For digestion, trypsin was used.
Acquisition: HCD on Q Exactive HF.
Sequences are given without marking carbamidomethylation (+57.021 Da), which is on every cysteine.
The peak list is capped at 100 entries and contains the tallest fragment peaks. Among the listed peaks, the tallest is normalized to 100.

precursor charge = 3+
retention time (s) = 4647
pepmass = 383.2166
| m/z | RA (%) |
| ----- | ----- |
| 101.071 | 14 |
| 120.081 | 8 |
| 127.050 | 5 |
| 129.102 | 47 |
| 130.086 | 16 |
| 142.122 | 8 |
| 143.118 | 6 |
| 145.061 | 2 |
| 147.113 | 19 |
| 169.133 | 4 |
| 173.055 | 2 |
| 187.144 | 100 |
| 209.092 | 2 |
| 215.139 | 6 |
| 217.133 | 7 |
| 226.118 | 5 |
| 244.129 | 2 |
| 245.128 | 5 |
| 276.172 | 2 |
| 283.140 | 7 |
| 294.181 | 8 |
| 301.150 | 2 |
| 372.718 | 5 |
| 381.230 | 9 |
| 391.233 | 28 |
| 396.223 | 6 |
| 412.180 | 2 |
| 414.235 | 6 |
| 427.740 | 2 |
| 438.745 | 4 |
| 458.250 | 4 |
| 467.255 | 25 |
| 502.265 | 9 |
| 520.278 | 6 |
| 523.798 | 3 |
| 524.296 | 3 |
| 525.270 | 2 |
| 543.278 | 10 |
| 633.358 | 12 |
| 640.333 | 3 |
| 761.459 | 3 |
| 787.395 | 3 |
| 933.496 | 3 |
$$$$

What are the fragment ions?
147.113 = y1 +K, 294.181 = y2 +F, 391.233 = y3 +P, 520.278 = y4 +E, 633.358 = y5 +L, 761.459 = y6 +K, 381.230 = y6++, 438.745 = y7++ +D, 933.496 = y8 +G, 467.255 = y8++, 523.798 = y9++ +I, 215.139 = b2 +TI, 427.740 = b8++, 129.102 = y1-H2O, 130.086 = y1-NH3, 276.172 = y2-H2O, 502.265 = y4-H2O, 372.718 = y6-NH3++, 458.250 = y8-H2O++, 187.144 = a2, 145.061 = int(GD-CO), 173.055 = int(GD), 217.133 = int(PF-CO), 244.129 = int(DK), 245.128 = int(PF), 301.150 = int(GDK), 414.235 = int(IGDK), 120.081 = immonium F, 524.296 = y9++ isotope

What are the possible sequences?
TIGDKLEPFK (prob. 99%)

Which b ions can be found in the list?
b2 and b8.

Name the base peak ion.
mz=187.144; ion=a2; description=the first 2 residues (TI), charge 1+, minus CO

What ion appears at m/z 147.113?
m/z 147.113 = y1; the last residue (K), charge 1+.

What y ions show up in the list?
y1, y2, y3, y4, y5, y6, y7, y8 and y9.